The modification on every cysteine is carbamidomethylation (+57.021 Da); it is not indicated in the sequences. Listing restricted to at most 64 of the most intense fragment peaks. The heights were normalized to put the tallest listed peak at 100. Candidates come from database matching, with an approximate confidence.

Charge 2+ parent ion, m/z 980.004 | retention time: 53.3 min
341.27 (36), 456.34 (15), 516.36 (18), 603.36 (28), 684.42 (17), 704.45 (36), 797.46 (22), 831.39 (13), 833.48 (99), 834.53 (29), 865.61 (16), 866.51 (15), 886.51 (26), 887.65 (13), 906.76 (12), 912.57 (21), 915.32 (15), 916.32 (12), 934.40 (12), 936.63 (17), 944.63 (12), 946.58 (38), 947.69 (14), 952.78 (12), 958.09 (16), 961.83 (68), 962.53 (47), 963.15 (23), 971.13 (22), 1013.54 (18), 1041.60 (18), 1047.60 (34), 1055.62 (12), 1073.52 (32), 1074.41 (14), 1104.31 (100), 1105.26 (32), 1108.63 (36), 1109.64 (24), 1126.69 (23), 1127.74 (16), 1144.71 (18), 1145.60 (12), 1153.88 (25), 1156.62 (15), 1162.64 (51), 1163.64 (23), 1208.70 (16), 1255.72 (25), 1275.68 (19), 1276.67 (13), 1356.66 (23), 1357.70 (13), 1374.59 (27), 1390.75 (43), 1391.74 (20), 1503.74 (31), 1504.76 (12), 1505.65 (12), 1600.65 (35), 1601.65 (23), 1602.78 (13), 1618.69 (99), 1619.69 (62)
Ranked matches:
- NIEVIDLDTIETSNLNR (confidence 0.99)
Chemical formula: C82H139N23O32
Theoretical neutral mass: 1957.9956 Da
Backbone bonds with an ion: 10 of 16
Protein match: SUMO-activating enzyme subunit (CHLRE_06g296983v5, A0A2K3DQP2)
Species: Chlamydomonas reinhardtii
Measured neutral mass: 1957.993 Da
Stretches of unproven order: N1-V4, N14-R17
Fragment assignments: {"516.36": "y4", "603.36": "y5", "704.45": "y6", "833.48": "y7", "946.58": "y8", "1047.60": "y9", "1162.64": "y10", "1275.68": "y11", "1390.75": "y12", "1503.74": "y13", "456.34": "b4", "684.42": "b6", "797.46": "b7", "912.57": "b8", "1013.54": "b9", "1126.69": "b10", "1255.72": "b11", "1356.66": "b12", "1108.63": "b10-H2O", "971.13": "precursor-H2O 2+", "834.53": "y7 iso1", "947.69": "y8 iso1", "1127.74": "b10 iso1", "1163.64": "y10 iso1", "1276.67": "y11 iso1", "1357.70": "b12 iso1", "1391.74": "y12 iso1", "1504.76": "y13 iso1"}

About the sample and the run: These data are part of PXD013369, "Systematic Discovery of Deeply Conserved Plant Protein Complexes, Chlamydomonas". Species sampled: Chlamydomonas reinhardtii. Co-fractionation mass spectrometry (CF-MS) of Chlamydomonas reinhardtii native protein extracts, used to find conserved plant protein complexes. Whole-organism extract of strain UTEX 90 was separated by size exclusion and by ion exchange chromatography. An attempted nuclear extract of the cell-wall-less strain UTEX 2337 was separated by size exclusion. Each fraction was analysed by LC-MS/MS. Conditions of this sample: run type: fraction series; material: whole cells; fraction: 50. Protease used: trypsin. Which fragmentation method? CID. Low-resolution MS/MS; allow 0.5 m/z on fragment masses.